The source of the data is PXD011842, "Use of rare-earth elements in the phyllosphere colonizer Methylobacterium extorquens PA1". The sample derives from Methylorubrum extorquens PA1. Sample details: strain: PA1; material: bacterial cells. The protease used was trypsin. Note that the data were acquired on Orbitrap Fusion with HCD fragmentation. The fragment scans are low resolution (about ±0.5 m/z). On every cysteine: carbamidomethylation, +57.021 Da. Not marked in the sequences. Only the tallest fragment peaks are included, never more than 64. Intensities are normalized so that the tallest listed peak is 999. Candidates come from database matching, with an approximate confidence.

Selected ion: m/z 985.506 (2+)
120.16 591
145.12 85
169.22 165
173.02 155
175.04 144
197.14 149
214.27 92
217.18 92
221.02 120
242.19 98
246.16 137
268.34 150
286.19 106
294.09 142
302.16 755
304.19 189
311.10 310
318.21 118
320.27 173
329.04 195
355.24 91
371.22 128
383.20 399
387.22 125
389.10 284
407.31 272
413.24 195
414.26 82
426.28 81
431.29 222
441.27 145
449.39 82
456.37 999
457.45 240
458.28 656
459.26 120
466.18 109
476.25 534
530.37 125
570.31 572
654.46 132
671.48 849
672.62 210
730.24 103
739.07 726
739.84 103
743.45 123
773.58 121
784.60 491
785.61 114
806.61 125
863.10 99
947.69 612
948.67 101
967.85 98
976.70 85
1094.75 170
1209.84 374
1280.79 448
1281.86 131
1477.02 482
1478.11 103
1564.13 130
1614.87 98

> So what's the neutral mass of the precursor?
That works out to 1968.997 Da: (m/z − 1.00728) × 2.

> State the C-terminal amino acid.
Arginine, i.e. R.

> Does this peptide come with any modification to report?
Modifications to report: none.

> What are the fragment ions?
246.16 [y2+ +AR], 456.37 [y4+ +PI], 570.31 [y5+ +N], 671.48 [y6+ +T], 784.60 [y7+ +L], 947.69 [y8+ +Y], 1094.75 [y9+ +F], 1209.84 [y10+ +D], 1280.79 [y11+ +A], 1477.02 [y13+ +PV], 739.07 [y13++], 320.27 [b3+ +ATF], 407.31 [b4+ +S], 654.46 [y6-NH3+], 773.58 [y14-H2O++], 476.25 [b5-H2O+], 743.45 [b8-H2O+], 145.12 [a2+], 976.70 [precursor-H2O++], 120.16 [immonium F], 457.45 [y4+ isotope], 672.62 [y6+ isotope], 785.61 [y7+ isotope], 948.67 [y8+ isotope], 1281.86 [y11+ isotope], 1478.11 [y13+ isotope]

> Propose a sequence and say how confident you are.
ATFSSPVADFYLTNPIAR
Probability: 99%

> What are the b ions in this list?
b3 and b4.

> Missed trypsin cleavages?
Count: 0.

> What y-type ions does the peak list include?
y2, y4, y5, y6, y7, y8, y9, y10, y11 and y13.